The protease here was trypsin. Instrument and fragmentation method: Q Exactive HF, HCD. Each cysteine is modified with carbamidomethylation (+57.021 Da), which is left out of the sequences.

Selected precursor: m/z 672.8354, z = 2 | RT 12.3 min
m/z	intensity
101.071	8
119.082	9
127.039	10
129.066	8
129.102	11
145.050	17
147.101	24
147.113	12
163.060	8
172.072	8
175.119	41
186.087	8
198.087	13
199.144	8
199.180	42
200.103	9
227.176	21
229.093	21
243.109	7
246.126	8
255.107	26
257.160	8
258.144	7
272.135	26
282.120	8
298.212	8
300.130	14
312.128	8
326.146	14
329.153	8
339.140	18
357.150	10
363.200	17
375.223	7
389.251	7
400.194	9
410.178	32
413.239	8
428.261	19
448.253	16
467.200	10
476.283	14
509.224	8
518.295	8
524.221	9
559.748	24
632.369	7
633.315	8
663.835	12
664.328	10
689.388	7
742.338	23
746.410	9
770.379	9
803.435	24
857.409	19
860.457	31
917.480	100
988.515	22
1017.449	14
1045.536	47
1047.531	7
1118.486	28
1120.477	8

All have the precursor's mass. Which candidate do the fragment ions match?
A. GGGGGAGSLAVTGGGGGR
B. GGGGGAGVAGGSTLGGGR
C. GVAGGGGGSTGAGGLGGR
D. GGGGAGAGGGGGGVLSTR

Best fit: D

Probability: 0.99
Peak labels:
m/z 101.07: internal GA-CO
m/z 129.07: internal GA
m/z 172.07: b3
m/z 175.12: y1
m/z 186.09: internal GGA
m/z 200.10: internal AGA
m/z 229.09: b4
m/z 243.11: internal GGGA
m/z 272.14: a5
m/z 282.12: b5-H2O
m/z 300.13: b5
m/z 339.14: b6-H2O
m/z 357.15: b6
m/z 363.20: y3
m/z 410.18: b7-H2O
m/z 467.20: b8-H2O
m/z 476.28: y4
m/z 524.22: b9-H2O
m/z 632.37: y6
m/z 663.84: parent-H2O++
m/z 689.39: y7
m/z 746.41: y8
m/z 803.44: y9
m/z 860.46: y10
m/z 917.48: y11
m/z 988.52: y12
m/z 1045.54: y13
Probable co-eluting peptide: IITCSHDETIR, 2+, precursor 672.83. Ions: b2 227.18, y3 389.25, y4 518.30, y5 633.32, y6 770.38, y7 857.41, y9 1118.49